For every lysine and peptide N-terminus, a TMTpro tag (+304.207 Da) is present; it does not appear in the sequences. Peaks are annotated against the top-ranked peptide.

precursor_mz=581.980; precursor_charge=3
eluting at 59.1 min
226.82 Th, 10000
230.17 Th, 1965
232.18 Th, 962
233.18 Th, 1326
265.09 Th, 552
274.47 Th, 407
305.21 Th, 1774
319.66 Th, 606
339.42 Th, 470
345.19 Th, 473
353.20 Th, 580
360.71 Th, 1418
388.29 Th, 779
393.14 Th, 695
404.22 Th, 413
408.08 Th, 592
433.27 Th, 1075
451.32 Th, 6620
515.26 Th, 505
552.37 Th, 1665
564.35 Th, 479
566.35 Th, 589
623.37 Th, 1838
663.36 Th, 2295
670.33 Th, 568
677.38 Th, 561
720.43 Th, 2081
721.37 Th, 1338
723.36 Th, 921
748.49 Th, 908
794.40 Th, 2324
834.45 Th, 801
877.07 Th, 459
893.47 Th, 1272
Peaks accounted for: 451.32: y1 +K | 566.35: y2 +D | 623.37: y3 +G | 720.43: y4 +P | 360.71: y4^2 | 433.27: b2 +AG | 663.36: b4 +TE | 794.40: b5 +M | 893.47: b6 +V | 305.21: cleaved tag
Sequence: AGTEMVMPGDK (99%)
Modifications: only the fixed ones
Calculated monoisotopic mass: 1742.9192 Da
Cleavages seen: 8 of 10
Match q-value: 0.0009
Organism: Bdellovibrio bacteriovorus
Measured neutral mass: 1742.918 Da

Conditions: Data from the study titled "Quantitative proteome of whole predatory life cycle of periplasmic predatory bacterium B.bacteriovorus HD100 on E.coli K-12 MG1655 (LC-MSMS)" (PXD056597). Source organism: Bdellovibrio bacteriovorus HD100. For digestion, trypsin was used. The instrument used was Orbitrap Fusion Lumos.